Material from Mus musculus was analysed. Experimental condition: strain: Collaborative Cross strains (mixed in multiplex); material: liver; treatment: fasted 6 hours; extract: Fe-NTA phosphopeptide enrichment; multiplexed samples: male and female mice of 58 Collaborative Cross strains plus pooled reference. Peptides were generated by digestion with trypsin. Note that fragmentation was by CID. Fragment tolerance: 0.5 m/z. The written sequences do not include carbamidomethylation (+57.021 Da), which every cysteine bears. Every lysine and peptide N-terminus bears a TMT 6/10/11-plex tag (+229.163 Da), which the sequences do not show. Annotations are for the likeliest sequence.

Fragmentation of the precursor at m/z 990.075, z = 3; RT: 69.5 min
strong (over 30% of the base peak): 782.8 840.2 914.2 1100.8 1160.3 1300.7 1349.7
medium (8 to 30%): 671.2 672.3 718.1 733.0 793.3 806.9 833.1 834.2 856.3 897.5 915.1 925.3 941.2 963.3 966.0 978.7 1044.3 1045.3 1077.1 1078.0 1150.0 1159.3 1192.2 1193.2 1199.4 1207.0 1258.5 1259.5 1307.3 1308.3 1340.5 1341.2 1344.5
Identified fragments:
- 671.2: y6
- 1044.3: y9 +EED
- 1159.3: y10 +D
- 1258.5: y11 +V
- 718.1: b4
- 833.1: b5 +D
- 1192.2: b8 +EDD
- 1307.3: b9 +D
- 840.2: y15-H3PO4++
- 897.5: y16-H3PO4++
- 806.9: b12-H3PO4++
- 856.3: b13-H3PO4++
- 914.2: b14-H3PO4++
- 978.7: b15-H3PO4++
- 1100.8: b17-H3PO4++
- 1150.0: b18-H3PO4++
- 672.3: y6 isotope
Candidates:
1. EDEDDEDDDVS(ph)HVDEEDVLGVQR [very high]
Intensity explained: 40%
Bond coverage: 8 of 22
Species: Mus musculus
Observed mass: 2967.203 Da